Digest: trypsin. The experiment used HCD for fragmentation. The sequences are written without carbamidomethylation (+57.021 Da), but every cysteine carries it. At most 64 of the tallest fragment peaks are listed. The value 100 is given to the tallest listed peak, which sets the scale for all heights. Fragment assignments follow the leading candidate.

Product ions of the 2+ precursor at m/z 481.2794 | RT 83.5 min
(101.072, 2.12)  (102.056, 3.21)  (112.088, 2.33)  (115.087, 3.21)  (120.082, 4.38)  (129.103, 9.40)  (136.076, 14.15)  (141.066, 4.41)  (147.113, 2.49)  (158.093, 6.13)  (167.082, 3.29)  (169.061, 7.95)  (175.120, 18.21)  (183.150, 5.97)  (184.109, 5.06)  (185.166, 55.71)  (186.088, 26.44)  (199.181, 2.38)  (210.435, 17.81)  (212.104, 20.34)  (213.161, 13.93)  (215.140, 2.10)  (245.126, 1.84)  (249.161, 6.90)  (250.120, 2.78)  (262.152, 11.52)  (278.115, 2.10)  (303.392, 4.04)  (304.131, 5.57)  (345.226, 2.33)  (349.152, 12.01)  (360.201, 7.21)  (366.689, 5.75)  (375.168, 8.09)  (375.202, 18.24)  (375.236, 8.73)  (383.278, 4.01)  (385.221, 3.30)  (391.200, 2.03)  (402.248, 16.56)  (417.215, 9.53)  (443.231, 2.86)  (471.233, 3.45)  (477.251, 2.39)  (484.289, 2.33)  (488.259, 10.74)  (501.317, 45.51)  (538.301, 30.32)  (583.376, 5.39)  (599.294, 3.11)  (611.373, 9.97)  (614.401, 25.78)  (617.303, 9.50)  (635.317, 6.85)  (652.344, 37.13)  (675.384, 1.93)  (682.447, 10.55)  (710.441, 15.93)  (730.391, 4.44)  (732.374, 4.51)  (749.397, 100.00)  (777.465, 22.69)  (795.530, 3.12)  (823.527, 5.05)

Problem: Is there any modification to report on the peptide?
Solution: No modification to report.

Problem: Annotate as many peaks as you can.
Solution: 175.12: y1; 262.15: y2; 375.24: y3; 538.30: y4; 652.34: y5; 749.40: y6; 375.20: y6 2+; 213.16: b2; 158.09: y1-NH3; 245.13: y2-NH3; 635.32: y5-NH3; 732.37: y6-NH3; 366.69: y6-NH3 2+; 185.17: a2; 184.11: internal PN-CO; 212.10: internal PN; 250.12: internal NY-CO; 278.12: internal NY; 375.17: internal PNY; 391.20: internal NYL; 112.09: Imm-R-NH3; 136.08: Imm-Y

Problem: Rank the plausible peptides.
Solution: VLPNYLSR
Assignment confidence: 99%